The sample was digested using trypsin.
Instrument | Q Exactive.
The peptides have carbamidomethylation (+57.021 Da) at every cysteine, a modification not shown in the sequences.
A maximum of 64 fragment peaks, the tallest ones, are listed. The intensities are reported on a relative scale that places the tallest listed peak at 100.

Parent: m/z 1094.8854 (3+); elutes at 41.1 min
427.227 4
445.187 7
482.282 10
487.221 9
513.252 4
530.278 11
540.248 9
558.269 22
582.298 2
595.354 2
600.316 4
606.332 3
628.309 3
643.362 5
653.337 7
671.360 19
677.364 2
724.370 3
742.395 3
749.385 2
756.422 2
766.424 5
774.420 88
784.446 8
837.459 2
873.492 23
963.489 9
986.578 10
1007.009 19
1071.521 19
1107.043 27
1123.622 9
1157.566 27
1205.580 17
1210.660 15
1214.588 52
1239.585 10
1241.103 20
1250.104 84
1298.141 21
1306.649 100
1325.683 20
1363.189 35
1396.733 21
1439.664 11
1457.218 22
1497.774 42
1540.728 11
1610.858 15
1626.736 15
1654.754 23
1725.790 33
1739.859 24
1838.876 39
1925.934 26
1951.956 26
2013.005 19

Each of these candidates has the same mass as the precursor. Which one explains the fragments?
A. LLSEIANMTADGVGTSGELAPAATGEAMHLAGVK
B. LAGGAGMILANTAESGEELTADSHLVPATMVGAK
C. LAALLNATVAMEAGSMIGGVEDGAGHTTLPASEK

Result: B, LAGGAGMILANTAESGEELTADSHLVPATMVGAK. Matched b and y ions stand at 0 for A, 29 for B and 0 for C.

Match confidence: confident
Fragment assignments: 606.332 is y6 | 677.364 is y7 | 774.420 is y8 | 873.492 is y9 | 986.578 is y10 | 1123.622 is y11 | 1210.660 is y12 | 1325.683 is y13 | 1396.733 is y14 | 1497.774 is y15 | 749.385 is y15++ | 1610.858 is y16 | 1925.934 is y19 | 963.489 is y19++ | 2013.005 is y20 | 1007.009 is y20++ | 1071.521 is y21++ | 1107.043 is y22++ | 1157.566 is y23++ | 1214.588 is y24++ | 1250.104 is y25++ | 1306.649 is y26++ | 1363.189 is y27++ | 1457.218 is y29++ | 427.227 is b6 | 558.269 is b7 | 671.360 is b8 | 784.446 is b9 | 1205.580 is b25++ | 756.422 is y8-H2O | 1241.103 is y25-H2O++ | 1298.141 is y26-NH3++ | 1540.728 is y32-H2O++ | 653.337 is b8-H2O | 766.424 is b9-H2O | 837.459 is b10-H2O | 1654.754 is b18-H2O | 530.278 is a7 | 643.362 is a8